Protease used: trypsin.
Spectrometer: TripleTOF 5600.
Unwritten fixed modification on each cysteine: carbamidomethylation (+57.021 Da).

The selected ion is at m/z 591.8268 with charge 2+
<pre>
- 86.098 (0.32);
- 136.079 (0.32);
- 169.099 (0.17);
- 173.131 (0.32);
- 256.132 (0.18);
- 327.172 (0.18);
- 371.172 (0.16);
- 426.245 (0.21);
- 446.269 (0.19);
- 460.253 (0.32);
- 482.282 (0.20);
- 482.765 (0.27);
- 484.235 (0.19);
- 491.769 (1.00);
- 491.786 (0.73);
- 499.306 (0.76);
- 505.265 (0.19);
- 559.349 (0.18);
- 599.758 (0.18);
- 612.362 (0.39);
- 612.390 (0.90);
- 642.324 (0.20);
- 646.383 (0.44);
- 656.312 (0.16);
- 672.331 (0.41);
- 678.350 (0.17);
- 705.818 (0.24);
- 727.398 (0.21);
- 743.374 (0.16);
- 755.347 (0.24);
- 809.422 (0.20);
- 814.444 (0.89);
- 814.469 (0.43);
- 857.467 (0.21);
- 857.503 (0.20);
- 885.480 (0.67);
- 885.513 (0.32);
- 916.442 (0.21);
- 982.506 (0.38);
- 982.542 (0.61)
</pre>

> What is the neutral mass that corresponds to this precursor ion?
The neutral mass is 1181.639 Da, from (m/z − 1.00728) × 2.

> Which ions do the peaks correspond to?
86.098 imm(L/I), 169.099 int(PA), 173.131 a2, 256.132 int(PAS), 482.282 y4-NH3, 482.765 y9-H2O^2+, 491.769 y9^2+, 499.306 y4, 612.390 y5, 727.398 y6, 814.444 y7, 885.480 y8, 982.542 y9

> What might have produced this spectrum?
SIPASDLPQVR [almost certain]

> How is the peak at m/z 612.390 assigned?
The signal at m/z 612.390 corresponds to y5, namely the last 5 residues (LPQVR), charge 1+.

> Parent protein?
Unconventional myosin-Id (MYO1D, O94832), residues 791 to 801.

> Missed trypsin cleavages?
None were missed.